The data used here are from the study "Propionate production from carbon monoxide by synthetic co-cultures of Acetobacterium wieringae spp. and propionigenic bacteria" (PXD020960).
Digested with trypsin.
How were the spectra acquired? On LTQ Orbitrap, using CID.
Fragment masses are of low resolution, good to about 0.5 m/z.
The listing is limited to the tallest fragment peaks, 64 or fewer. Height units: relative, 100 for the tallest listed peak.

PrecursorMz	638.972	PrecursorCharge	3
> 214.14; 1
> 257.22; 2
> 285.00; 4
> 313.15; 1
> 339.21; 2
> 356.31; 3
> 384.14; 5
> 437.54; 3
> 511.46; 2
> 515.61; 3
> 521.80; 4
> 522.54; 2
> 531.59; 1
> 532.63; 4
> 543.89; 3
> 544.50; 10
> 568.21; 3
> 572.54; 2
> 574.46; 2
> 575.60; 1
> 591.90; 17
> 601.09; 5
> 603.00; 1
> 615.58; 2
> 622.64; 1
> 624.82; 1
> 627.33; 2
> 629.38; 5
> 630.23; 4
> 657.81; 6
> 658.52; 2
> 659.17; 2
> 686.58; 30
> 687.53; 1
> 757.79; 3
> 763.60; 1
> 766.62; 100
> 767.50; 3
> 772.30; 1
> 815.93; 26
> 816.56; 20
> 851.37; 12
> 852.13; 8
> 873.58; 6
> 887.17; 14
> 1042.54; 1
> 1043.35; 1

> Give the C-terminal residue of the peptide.
It is lysine (K).

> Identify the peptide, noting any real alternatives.
AAAAVC[Carbamidomethyl]GGGGGGRPNMAQAGGK (very high)

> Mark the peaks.
285.00: b4, 384.14: b5, 521.80: b13(2+), 544.50: y18(3+), 591.90: y20(3+) or y13-18(2+), 601.09: b7, 627.33: b15(2+), 629.38: y14(2+), 657.81: y15(2+), 686.58: y16(2+), 766.62: y17(2+), 815.93: y18(2+), 851.37: y19(2+), 887.17: y20(2+)

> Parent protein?
Alanine--tRNA ligase (alaS_1, A0A136WHM0, Anaerotignum neopropionicum), residues 838 to 859.

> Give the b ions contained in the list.
b4, b5, b7, b13 and b15.

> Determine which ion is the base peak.
At m/z 766.62: y17(2+), corresponding to the last 17 residues (CGGGGGGRPNMAQAGGK), charge 2+.

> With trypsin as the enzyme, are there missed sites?
None were missed.